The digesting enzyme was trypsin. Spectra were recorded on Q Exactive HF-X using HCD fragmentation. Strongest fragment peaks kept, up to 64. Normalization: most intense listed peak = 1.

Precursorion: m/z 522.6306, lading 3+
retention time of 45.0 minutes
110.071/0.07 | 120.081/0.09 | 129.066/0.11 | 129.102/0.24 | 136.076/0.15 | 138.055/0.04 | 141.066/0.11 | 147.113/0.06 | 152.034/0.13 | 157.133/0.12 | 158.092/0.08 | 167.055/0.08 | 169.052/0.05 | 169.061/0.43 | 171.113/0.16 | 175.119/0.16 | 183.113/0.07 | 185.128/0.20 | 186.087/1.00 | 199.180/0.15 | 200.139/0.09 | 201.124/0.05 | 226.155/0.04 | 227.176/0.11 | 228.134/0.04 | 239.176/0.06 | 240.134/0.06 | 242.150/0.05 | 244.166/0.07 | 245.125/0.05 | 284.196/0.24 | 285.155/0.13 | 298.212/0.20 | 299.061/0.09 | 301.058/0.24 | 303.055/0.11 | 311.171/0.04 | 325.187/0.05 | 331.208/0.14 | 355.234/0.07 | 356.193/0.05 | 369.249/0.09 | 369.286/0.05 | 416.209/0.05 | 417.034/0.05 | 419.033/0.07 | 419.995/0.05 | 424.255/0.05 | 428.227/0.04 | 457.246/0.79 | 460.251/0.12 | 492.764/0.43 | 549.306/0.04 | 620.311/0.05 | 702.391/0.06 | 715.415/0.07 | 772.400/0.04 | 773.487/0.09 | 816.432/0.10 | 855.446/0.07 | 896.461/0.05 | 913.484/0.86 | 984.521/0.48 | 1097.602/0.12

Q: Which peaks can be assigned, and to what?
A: 175.12: y_1 | 331.21: y_3 | 460.25: y_4 | 702.39: y_5 | 816.43: y_6 | 913.48: y_7 | 457.25: y_7++ | 984.52: y_8 | 492.76: y_8++ | 1097.60: y_9 | 549.31: y_9++ | 186.09: b_2 | 285.16: b_3 | 356.19: b_4 | 896.46: y_7-NH3 | 169.06: b_2-NH3 | 158.09: a_2 | 157.13: AL-CO internal | 171.11: VA internal | 185.13: AL internal | 199.18: LI-CO internal | 200.14: QV-CO internal | 227.18: LI internal | 228.13: QV internal | 284.20: VAL internal | 298.21: ALI internal | 369.25: ALIA internal

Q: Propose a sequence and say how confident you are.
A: GQVALIAPNK(gg)EGVR
Confidence in the match: confident, 99%

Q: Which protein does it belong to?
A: Arrestin-like N-terminal domain-containing protein (A0A0F7SUH4), residues 41 to 54.

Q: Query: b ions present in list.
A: b2, b3 and b4.

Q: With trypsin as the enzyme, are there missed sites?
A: No, none.

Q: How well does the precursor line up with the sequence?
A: A theoretical m/z of 522.6301 puts the error at +0.9 ppm.